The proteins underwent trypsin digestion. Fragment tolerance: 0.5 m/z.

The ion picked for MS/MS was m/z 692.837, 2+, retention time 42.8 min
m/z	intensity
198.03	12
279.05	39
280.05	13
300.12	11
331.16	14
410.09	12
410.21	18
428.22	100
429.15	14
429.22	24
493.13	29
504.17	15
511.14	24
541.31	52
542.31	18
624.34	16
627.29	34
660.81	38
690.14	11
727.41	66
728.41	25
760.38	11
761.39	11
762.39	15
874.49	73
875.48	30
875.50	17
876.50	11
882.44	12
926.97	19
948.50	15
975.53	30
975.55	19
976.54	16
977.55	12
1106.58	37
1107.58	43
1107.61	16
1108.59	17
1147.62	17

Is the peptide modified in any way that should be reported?
Yes. On the peptide: oxidation on M2.

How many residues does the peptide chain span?
The peptide has 12 residues.

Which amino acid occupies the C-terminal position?
Lysine (K).

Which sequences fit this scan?
* MM[+15.9949]MTFSVIPSPK, 85%
* M[+15.9949]MMTFSVIPSPK, 10%
Same sequence; the site is what is uncertain.

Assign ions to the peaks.
b2+ at 279.05; y3+ at 331.16; b3+ at 410.09; y4+ at 428.22; y4+ 13C at 429.15; b4-H2O+ at 493.13; b4+ at 511.14; y5+ at 541.31; y5+ 13C at 542.31; y11++ at 627.29; y7+ at 727.41; y7+ 13C at 728.41; y8+ at 874.49; y8+ 13C at 875.48; y9+ at 975.53; y10+ at 1106.58